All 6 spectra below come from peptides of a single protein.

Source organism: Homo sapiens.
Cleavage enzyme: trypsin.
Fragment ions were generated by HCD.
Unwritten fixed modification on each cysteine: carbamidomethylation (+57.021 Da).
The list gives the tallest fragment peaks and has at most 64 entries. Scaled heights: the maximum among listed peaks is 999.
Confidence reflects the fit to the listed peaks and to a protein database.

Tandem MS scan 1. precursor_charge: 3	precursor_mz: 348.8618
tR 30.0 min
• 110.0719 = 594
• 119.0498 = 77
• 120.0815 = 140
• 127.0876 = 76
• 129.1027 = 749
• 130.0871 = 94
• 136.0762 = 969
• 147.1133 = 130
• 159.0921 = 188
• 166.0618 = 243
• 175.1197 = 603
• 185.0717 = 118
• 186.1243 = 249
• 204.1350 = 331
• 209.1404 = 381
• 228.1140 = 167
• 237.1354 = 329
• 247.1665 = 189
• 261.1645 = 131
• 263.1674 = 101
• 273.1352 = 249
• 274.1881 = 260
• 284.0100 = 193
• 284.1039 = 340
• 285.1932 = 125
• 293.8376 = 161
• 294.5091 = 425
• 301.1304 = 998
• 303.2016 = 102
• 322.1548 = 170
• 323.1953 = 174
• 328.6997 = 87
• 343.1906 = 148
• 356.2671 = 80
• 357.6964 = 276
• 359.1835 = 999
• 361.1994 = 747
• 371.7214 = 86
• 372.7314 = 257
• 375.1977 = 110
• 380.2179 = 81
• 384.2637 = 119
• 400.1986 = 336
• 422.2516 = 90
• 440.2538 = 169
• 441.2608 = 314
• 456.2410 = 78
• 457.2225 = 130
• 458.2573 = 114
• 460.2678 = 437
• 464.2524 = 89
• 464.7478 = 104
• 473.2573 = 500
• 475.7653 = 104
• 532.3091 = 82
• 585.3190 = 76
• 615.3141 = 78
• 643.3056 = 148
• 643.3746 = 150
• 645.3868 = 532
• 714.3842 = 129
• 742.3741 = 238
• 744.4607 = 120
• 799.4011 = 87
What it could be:
1) YHVGKVWR (90%)
Fragment assignments:
• 110.0719 = 594 (immonium H)
• 119.0498 = 77 (?)
• 120.0815 = 140 (?)
• 127.0876 = 76 (?)
• 129.1027 = 749 (?)
• 130.0871 = 94 (?)
• 136.0762 = 969 (immonium Y)
• 147.1133 = 130 (?)
• 159.0921 = 188 (immonium W)
• 166.0618 = 243 (?)
• 175.1197 = 603 (y1)
• 185.0717 = 118 (?)
• 186.1243 = 249 (int GK)
• 204.1350 = 331 (?)
• 209.1404 = 381 (int HV-CO)
• 228.1140 = 167 (?)
• 237.1354 = 329 (int HV)
• 247.1665 = 189 (?)
• 261.1645 = 131 (?)
• 263.1674 = 101 (?)
• 273.1352 = 249 (a2)
• 274.1881 = 260 (?)
• 284.0100 = 193 (?)
• 284.1039 = 340 (?)
• 285.1932 = 125 (int VGK)
• 293.8376 = 161 (?)
• 294.5091 = 425 (y7 3+)
• 301.1304 = 998 (b2)
• 303.2016 = 102 (?)
• 322.1548 = 170 (?)
• 323.1953 = 174 (y5 2+)
• 328.6997 = 87 (?)
• 343.1906 = 148 (precursor-NH3 3+)
• 356.2671 = 80 (?)
• 357.6964 = 276 (?)
• 359.1835 = 999 (?)
• 361.1994 = 747 (y2)
• 371.7214 = 86 (?)
• 372.7314 = 257 (y6 2+)
• 375.1977 = 110 (?)
• 380.2179 = 81 (?)
• 384.2637 = 119 (int VGKV)
• 400.1986 = 336 (b3)
• 422.2516 = 90 (int HVGK)
• 440.2538 = 169 (?)
• 441.2608 = 314 (y7 2+)
• 456.2410 = 78 (?)
• 457.2225 = 130 (b4)
• 458.2573 = 114 (?)
• 460.2678 = 437 (y3)
• 464.2524 = 89 (?)
• 464.7478 = 104 (?)
• 473.2573 = 500 (?)
• 475.7653 = 104 (?)
• 532.3091 = 82 (?)
• 585.3190 = 76 (b5)
• 615.3141 = 78 (?)
• 643.3056 = 148 (?)
• 643.3746 = 150 (?)
• 645.3868 = 532 (y5)
• 714.3842 = 129 (?)
• 742.3741 = 238 (?)
• 744.4607 = 120 (y6)
• 799.4011 = 87 (?)

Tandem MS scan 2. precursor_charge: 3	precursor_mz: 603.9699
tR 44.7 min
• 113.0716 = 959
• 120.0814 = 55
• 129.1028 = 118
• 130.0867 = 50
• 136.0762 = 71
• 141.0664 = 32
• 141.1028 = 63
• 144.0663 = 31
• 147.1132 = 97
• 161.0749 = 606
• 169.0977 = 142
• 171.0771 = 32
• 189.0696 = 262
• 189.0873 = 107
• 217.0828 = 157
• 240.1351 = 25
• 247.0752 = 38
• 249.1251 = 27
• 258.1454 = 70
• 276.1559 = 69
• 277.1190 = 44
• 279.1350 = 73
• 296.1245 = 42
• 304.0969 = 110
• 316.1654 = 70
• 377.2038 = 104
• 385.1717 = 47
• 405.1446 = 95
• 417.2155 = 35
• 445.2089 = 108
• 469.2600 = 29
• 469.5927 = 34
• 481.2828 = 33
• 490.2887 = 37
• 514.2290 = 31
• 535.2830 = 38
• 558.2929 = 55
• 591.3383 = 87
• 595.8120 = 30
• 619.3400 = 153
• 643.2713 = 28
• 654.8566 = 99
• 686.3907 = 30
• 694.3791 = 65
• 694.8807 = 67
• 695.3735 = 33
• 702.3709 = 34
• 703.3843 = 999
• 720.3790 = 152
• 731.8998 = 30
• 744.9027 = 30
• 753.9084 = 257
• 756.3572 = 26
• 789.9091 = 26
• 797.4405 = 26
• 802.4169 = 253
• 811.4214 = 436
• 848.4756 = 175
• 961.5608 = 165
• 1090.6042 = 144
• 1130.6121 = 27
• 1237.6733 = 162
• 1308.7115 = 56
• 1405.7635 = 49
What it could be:
1) GMDTPAFELKETLTEK (99%)
Fragment assignments:
• 113.0716 = 959 (?)
• 120.0814 = 55 (immonium F)
• 129.1028 = 118 (y1-H2O)
• 130.0867 = 50 (y1-NH3)
• 136.0762 = 71 (?)
• 141.0664 = 32 (?)
• 141.1028 = 63 (int PA-CO)
• 144.0663 = 31 (?)
• 147.1132 = 97 (y1)
• 161.0749 = 606 (a2)
• 169.0977 = 142 (int PA)
• 171.0771 = 32 (?)
• 189.0696 = 262 (b2)
• 189.0873 = 107 (int DT-CO)
• 217.0828 = 157 (int DT)
• 240.1351 = 25 (?)
• 247.0752 = 38 (int MD)
• 249.1251 = 27 (int FE-CO)
• 258.1454 = 70 (y2-H2O)
• 276.1559 = 69 (y2)
• 277.1190 = 44 (int FE)
• 279.1350 = 73 (?)
• 296.1245 = 42 (?)
• 304.0969 = 110 (b3)
• 316.1654 = 70 (int PAF)
• 377.2038 = 104 (y3)
• 385.1717 = 47 (int DTPA)
• 405.1446 = 95 (b4)
• 417.2155 = 35 (int TPAF)
• 445.2089 = 108 (int PAFE)
• 469.2600 = 29 (?)
• 469.5927 = 34 (?)
• 481.2828 = 33 (y8 2+)
• 490.2887 = 37 (y4)
• 514.2290 = 31 (?)
• 535.2830 = 38 (?)
• 558.2929 = 55 (int PAFEL)
• 591.3383 = 87 (y5)
• 595.8120 = 30 (?)
• 619.3400 = 153 (y10 2+)
• 643.2713 = 28 (?)
• 654.8566 = 99 (y11 2+)
• 686.3907 = 30 (int PAFELK)
• 694.3791 = 65 (y12-H2O 2+)
• 694.8807 = 67 (y12-H2O 2+ isotope)
• 695.3735 = 33 (?)
• 702.3709 = 34 (y6-H2O)
• 703.3843 = 999 (y12 2+)
• 720.3790 = 152 (y6)
• 731.8998 = 30 (?)
• 744.9027 = 30 (y13-H2O 2+)
• 753.9084 = 257 (y13 2+)
• 756.3572 = 26 (?)
• 789.9091 = 26 (?)
• 797.4405 = 26 (?)
• 802.4169 = 253 (y14-H2O 2+)
• 811.4214 = 436 (y14 2+)
• 848.4756 = 175 (y7)
• 961.5608 = 165 (y8)
• 1090.6042 = 144 (y9)
• 1130.6121 = 27 (?)
• 1237.6733 = 162 (y10)
• 1308.7115 = 56 (y11)
• 1405.7635 = 49 (y12)

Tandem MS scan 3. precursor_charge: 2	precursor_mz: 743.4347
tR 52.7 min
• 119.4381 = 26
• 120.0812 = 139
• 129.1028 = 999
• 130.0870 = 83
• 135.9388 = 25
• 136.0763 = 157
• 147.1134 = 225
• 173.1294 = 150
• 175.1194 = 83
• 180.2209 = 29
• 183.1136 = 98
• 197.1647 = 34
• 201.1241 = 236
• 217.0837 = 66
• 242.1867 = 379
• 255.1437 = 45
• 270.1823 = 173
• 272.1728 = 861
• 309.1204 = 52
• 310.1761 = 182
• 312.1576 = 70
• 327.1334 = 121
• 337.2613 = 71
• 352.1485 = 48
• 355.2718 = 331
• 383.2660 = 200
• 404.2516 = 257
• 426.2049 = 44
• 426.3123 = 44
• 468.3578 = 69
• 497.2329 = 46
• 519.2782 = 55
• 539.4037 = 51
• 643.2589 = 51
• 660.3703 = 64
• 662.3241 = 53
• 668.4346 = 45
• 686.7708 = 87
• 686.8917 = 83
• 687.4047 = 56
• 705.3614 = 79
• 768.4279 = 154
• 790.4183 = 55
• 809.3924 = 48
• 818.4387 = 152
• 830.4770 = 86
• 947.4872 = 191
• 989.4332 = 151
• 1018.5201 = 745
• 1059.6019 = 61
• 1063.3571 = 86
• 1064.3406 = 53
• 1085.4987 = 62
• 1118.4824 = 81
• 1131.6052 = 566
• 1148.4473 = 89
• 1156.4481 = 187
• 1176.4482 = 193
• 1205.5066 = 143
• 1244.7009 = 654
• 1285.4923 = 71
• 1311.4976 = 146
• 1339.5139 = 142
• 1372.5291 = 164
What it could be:
1) LKLIAELWDSGIK (90%)
Fragment assignments:
• 119.4381 = 26 (?)
• 120.0812 = 139 (?)
• 129.1028 = 999 (y1-H2O)
• 130.0870 = 83 (y1-NH3)
• 135.9388 = 25 (?)
• 136.0763 = 157 (?)
• 147.1134 = 225 (y1)
• 173.1294 = 150 (?)
• 175.1194 = 83 (?)
• 180.2209 = 29 (?)
• 183.1136 = 98 (?)
• 197.1647 = 34 (?)
• 201.1241 = 236 (?)
• 217.0837 = 66 (?)
• 242.1867 = 379 (b2)
• 255.1437 = 45 (?)
• 270.1823 = 173 (?)
• 272.1728 = 861 (?)
• 309.1204 = 52 (?)
• 310.1761 = 182 (?)
• 312.1576 = 70 (?)
• 327.1334 = 121 (?)
• 337.2613 = 71 (b3-H2O)
• 352.1485 = 48 (?)
• 355.2718 = 331 (b3)
• 383.2660 = 200 (?)
• 404.2516 = 257 (y4)
• 426.2049 = 44 (?)
• 426.3123 = 44 (?)
• 468.3578 = 69 (b4)
• 497.2329 = 46 (?)
• 519.2782 = 55 (y5)
• 539.4037 = 51 (?)
• 643.2589 = 51 (?)
• 660.3703 = 64 (?)
• 662.3241 = 53 (?)
• 668.4346 = 45 (b6)
• 686.7708 = 87 (?)
• 686.8917 = 83 (y12 2+)
• 687.4047 = 56 (?)
• 705.3614 = 79 (y6)
• 768.4279 = 154 (?)
• 790.4183 = 55 (?)
• 809.3924 = 48 (?)
• 818.4387 = 152 (y7)
• 830.4770 = 86 (?)
• 947.4872 = 191 (y8)
• 989.4332 = 151 (?)
• 1018.5201 = 745 (y9)
• 1059.6019 = 61 (?)
• 1063.3571 = 86 (?)
• 1064.3406 = 53 (?)
• 1085.4987 = 62 (?)
• 1118.4824 = 81 (?)
• 1131.6052 = 566 (y10)
• 1148.4473 = 89 (?)
• 1156.4481 = 187 (?)
• 1176.4482 = 193 (?)
• 1205.5066 = 143 (?)
• 1244.7009 = 654 (y11)
• 1285.4923 = 71 (?)
• 1311.4976 = 146 (?)
• 1339.5139 = 142 (?)
• 1372.5291 = 164 (?)

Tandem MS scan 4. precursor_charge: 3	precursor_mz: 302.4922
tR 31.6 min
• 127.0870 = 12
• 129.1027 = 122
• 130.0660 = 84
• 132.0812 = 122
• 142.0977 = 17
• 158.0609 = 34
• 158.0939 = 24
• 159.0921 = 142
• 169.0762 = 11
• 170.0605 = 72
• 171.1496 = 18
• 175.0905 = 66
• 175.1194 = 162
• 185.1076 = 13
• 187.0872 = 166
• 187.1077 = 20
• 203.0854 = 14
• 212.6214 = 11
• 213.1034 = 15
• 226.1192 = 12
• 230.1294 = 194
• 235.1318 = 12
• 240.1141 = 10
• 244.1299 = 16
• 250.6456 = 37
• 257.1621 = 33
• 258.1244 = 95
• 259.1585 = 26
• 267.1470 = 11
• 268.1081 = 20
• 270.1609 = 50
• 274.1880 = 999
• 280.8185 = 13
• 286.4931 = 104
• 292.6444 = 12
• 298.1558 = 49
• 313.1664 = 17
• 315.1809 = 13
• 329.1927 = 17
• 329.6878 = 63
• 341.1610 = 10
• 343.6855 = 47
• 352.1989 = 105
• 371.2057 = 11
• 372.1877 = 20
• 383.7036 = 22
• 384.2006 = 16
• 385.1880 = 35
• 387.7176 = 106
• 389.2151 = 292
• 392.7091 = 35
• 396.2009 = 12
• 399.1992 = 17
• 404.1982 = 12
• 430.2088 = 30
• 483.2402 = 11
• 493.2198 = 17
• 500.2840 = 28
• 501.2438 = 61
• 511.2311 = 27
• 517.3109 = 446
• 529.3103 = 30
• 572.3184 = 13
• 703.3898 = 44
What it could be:
1) MAWKDVR (90%)
Fragment assignments:
• 127.0870 = 12 (?)
• 129.1027 = 122 (?)
• 130.0660 = 84 (?)
• 132.0812 = 122 (?)
• 142.0977 = 17 (?)
• 158.0609 = 34 (?)
• 158.0939 = 24 (y1-NH3)
• 159.0921 = 142 (immonium W)
• 169.0762 = 11 (?)
• 170.0605 = 72 (?)
• 171.1496 = 18 (?)
• 175.0905 = 66 (a2)
• 175.1194 = 162 (y1)
• 185.1076 = 13 (?)
• 187.0872 = 166 (?)
• 187.1077 = 20 (?)
• 203.0854 = 14 (b2)
• 212.6214 = 11 (?)
• 213.1034 = 15 (?)
• 226.1192 = 12 (?)
• 230.1294 = 194 (int AW-CO)
• 235.1318 = 12 (?)
• 240.1141 = 10 (?)
• 244.1299 = 16 (int KD)
• 250.6456 = 37 (y4-NH3 2+)
• 257.1621 = 33 (y2-NH3)
• 258.1244 = 95 (int AW)
• 259.1585 = 26 (y4 2+)
• 267.1470 = 11 (?)
• 268.1081 = 20 (?)
• 270.1609 = 50 (?)
• 274.1880 = 999 (y2)
• 280.8185 = 13 (?)
• 286.4931 = 104 (?)
• 292.6444 = 12 (?)
• 298.1558 = 49 (?)
• 313.1664 = 17 (?)
• 315.1809 = 13 (int WK)
• 329.1927 = 17 (?)
• 329.6878 = 63 (?)
• 341.1610 = 10 (?)
• 343.6855 = 47 (y5-NH3 2+)
• 352.1989 = 105 (y5 2+)
• 371.2057 = 11 (y3-H2O)
• 372.1877 = 20 (y3-NH3)
• 383.7036 = 22 (?)
• 384.2006 = 16 (?)
• 385.1880 = 35 (?)
• 387.7176 = 106 (y6 2+)
• 389.2151 = 292 (y3)
• 392.7091 = 35 (?)
• 396.2009 = 12 (?)
• 399.1992 = 17 (?)
• 404.1982 = 12 (?)
• 430.2088 = 30 (int WKD)
• 483.2402 = 11 (?)
• 493.2198 = 17 (?)
• 500.2840 = 28 (y4-NH3)
• 501.2438 = 61 (int AWKD)
• 511.2311 = 27 (?)
• 517.3109 = 446 (y4)
• 529.3103 = 30 (?)
• 572.3184 = 13 (?)
• 703.3898 = 44 (y5)

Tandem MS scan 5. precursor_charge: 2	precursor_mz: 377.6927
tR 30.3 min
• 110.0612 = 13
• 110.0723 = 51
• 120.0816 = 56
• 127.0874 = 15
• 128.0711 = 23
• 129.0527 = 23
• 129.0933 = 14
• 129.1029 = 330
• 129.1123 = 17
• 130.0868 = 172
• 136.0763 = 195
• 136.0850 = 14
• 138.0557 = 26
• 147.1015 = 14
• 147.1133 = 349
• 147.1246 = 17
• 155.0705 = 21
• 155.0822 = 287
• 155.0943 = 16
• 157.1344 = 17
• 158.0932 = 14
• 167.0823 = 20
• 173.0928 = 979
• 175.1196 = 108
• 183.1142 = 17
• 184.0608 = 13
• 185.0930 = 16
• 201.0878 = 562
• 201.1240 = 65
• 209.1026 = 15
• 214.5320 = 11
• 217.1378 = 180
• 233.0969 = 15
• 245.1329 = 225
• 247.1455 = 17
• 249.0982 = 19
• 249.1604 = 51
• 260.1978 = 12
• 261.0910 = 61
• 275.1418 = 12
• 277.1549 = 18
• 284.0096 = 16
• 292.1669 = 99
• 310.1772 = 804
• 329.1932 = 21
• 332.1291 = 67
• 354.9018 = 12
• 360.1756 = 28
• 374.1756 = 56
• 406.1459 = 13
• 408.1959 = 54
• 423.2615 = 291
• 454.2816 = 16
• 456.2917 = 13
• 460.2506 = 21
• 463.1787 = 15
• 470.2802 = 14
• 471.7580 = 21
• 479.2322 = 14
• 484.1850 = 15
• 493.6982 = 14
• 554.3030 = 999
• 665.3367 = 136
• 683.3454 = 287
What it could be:
1) AEMLYK (90%)
Fragment assignments:
• 110.0612 = 13 (?)
• 110.0723 = 51 (?)
• 120.0816 = 56 (?)
• 127.0874 = 15 (?)
• 128.0711 = 23 (?)
• 129.0527 = 23 (?)
• 129.0933 = 14 (?)
• 129.1029 = 330 (y1-H2O)
• 129.1123 = 17 (?)
• 130.0868 = 172 (y1-NH3)
• 136.0763 = 195 (immonium Y)
• 136.0850 = 14 (?)
• 138.0557 = 26 (?)
• 147.1015 = 14 (?)
• 147.1133 = 349 (y1)
• 147.1246 = 17 (?)
• 155.0705 = 21 (?)
• 155.0822 = 287 (?)
• 155.0943 = 16 (?)
• 157.1344 = 17 (?)
• 158.0932 = 14 (?)
• 167.0823 = 20 (?)
• 173.0928 = 979 (a2)
• 175.1196 = 108 (?)
• 183.1142 = 17 (?)
• 184.0608 = 13 (?)
• 185.0930 = 16 (?)
• 201.0878 = 562 (b2)
• 201.1240 = 65 (?)
• 209.1026 = 15 (?)
• 214.5320 = 11 (?)
• 217.1378 = 180 (int ML-CO)
• 233.0969 = 15 (int EM-CO)
• 245.1329 = 225 (int ML)
• 247.1455 = 17 (?)
• 249.0982 = 19 (?)
• 249.1604 = 51 (int LY-CO)
• 260.1978 = 12 (?)
• 261.0910 = 61 (int EM)
• 275.1418 = 12 (?)
• 277.1549 = 18 (int LY)
• 284.0096 = 16 (?)
• 292.1669 = 99 (y2-H2O)
• 310.1772 = 804 (y2)
• 329.1932 = 21 (?)
• 332.1291 = 67 (b3)
• 354.9018 = 12 (?)
• 360.1756 = 28 (?)
• 374.1756 = 56 (int EML)
• 406.1459 = 13 (?)
• 408.1959 = 54 (int MLY)
• 423.2615 = 291 (y3)
• 454.2816 = 16 (?)
• 456.2917 = 13 (?)
• 460.2506 = 21 (?)
• 463.1787 = 15 (?)
• 470.2802 = 14 (?)
• 471.7580 = 21 (?)
• 479.2322 = 14 (?)
• 484.1850 = 15 (?)
• 493.6982 = 14 (?)
• 554.3030 = 999 (y4)
• 665.3367 = 136 (y5-H2O)
• 683.3454 = 287 (y5)

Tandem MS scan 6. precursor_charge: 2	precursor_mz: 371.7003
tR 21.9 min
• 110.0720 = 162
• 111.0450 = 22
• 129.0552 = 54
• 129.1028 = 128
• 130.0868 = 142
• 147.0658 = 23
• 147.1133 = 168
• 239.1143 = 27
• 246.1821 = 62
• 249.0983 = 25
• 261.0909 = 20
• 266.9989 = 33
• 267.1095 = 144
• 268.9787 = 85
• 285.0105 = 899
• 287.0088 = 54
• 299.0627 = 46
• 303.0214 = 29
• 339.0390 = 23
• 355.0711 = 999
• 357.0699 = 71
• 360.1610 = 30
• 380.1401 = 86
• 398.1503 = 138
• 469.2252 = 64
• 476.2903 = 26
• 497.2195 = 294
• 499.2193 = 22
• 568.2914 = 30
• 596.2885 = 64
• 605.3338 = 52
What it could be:
1) HEMVVK (98%)
Fragment assignments:
• 110.0720 = 162 (immonium H)
• 111.0450 = 22 (?)
• 129.0552 = 54 (?)
• 129.1028 = 128 (y1-H2O)
• 130.0868 = 142 (y1-NH3)
• 147.0658 = 23 (?)
• 147.1133 = 168 (y1)
• 239.1143 = 27 (a2)
• 246.1821 = 62 (y2)
• 249.0983 = 25 (b2-H2O)
• 261.0909 = 20 (?)
• 266.9989 = 33 (?)
• 267.1095 = 144 (b2)
• 268.9787 = 85 (?)
• 285.0105 = 899 (?)
• 287.0088 = 54 (?)
• 299.0627 = 46 (?)
• 303.0214 = 29 (?)
• 339.0390 = 23 (?)
• 355.0711 = 999 (?)
• 357.0699 = 71 (?)
• 360.1610 = 30 (int EMV)
• 380.1401 = 86 (b3-H2O)
• 398.1503 = 138 (b3)
• 469.2252 = 64 (a4)
• 476.2903 = 26 (y4)
• 497.2195 = 294 (b4)
• 499.2193 = 22 (?)
• 568.2914 = 30 (a5)
• 596.2885 = 64 (b5)
• 605.3338 = 52 (y5)

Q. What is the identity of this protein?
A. Histidine--tRNA ligase, mitochondrial (HARS2, P49590).

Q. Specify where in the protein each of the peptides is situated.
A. GMDTPAFELKETLTEK (92-107), YHVGKVWR (151-158), MAWKDVR (245-251), HEMVVK (252-257), LKLIAELWDSGIK (426-438), AEMLYK (439-444).

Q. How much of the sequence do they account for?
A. The coverage comes to 56 of 506 residues, or 11%.